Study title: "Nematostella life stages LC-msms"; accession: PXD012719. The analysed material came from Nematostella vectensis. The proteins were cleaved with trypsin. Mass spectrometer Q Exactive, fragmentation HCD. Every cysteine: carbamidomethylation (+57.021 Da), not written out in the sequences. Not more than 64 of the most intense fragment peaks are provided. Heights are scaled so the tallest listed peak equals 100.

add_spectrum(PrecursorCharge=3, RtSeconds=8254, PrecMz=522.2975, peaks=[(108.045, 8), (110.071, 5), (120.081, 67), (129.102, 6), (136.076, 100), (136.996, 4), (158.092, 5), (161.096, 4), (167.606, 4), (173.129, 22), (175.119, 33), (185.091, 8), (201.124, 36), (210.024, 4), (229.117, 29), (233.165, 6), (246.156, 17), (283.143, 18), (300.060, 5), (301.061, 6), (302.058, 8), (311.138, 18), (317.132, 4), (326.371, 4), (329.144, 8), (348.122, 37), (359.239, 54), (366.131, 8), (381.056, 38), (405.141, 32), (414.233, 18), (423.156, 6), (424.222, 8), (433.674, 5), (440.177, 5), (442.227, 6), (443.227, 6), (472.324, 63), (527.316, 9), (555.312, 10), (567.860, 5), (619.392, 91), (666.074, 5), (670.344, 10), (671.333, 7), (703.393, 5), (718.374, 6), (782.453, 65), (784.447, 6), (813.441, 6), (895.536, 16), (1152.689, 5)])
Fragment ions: 120.081 F immonium; 136.076 Y immonium; 158.092 y1-NH3; 175.119 y1; 185.091 internal PS; 201.124 a2; 229.117 b2; 246.156 y2; 283.143 internal YF-CO; 311.138 internal YF; 329.144 internal PSSG; 359.239 y3; 424.222 internal LYF; 442.227 internal PSSGL; 472.324 y4; 555.312 internal PSSGLL; 619.392 y5; 670.344 b7; 782.453 y6; 895.536 y7; 1152.689 y10
Proposed sequence: VEPSSGLLYFILAR
Confidence: almost certain, 99%
Modifications: none; Precursor error: +2.9 ppm; Bonds covered: 9 of 13; Organism: Nematostella vectensis; Neutral mass: 1563.871 Da; Order not shown by the fragments: V1-E2, P3-S4, S5-L7